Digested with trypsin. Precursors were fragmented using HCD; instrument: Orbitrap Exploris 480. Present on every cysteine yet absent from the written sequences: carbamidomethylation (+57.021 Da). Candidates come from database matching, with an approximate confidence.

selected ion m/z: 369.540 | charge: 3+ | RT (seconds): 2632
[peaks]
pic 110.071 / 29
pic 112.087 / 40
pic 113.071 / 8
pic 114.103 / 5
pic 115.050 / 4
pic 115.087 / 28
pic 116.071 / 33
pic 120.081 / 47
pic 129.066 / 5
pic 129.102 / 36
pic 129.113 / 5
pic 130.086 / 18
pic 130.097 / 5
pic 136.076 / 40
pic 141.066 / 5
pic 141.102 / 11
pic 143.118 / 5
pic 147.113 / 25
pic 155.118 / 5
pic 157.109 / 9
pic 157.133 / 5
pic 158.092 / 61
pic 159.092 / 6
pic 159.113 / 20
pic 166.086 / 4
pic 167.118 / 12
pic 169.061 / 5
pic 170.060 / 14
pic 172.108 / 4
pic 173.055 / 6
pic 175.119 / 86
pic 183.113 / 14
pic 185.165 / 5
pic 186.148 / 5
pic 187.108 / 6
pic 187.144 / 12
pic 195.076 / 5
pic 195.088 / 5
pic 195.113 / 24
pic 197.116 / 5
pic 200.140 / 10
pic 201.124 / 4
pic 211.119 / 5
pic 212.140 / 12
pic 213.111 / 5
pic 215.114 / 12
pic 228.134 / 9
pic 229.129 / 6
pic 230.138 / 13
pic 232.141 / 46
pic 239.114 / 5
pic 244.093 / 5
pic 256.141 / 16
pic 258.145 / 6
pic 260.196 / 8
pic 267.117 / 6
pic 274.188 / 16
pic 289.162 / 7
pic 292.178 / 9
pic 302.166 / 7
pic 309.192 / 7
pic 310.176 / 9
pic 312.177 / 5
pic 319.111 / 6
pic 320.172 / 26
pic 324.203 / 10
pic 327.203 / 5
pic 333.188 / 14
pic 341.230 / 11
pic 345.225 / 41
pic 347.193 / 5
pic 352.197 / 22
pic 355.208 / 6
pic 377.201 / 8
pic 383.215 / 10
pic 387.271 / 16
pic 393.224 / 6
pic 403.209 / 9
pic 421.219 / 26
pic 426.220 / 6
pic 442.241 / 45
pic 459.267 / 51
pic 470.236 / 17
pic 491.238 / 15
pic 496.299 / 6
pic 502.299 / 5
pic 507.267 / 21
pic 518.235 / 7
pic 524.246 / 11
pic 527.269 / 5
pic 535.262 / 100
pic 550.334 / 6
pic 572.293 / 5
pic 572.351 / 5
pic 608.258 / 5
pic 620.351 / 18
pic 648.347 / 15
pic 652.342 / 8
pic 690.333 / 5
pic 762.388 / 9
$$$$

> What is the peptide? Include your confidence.
RYTNLNLGR (confidence 0.99)

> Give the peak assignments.
imm R-17 (112.087), a1 (129.113), imm Y (136.076), y1-18 (157.109), y1-17 (158.092), y1 (175.119), int. NL-28 (200.140), y2-17 (215.114), int. NL (228.134), y4^2 (230.138), y2 (232.141), a2 (292.178), b2 (320.172), y3 (345.225), a3 (393.224), b3-18 (403.209), b3 (421.219), y4-17 (442.241), y4 (459.267), a4 (507.267), b4-17 (518.235), b4 (535.262), y5 (572.351), a5 (620.351), b5 (648.347), b6 (762.388)
Further peaks fit a co-eluting peptide: WEVYTHGGR, charge 3, m/z 368.85; its peaks: y3 (289.162), y4 (426.220), y5 (527.269), y6 (690.333)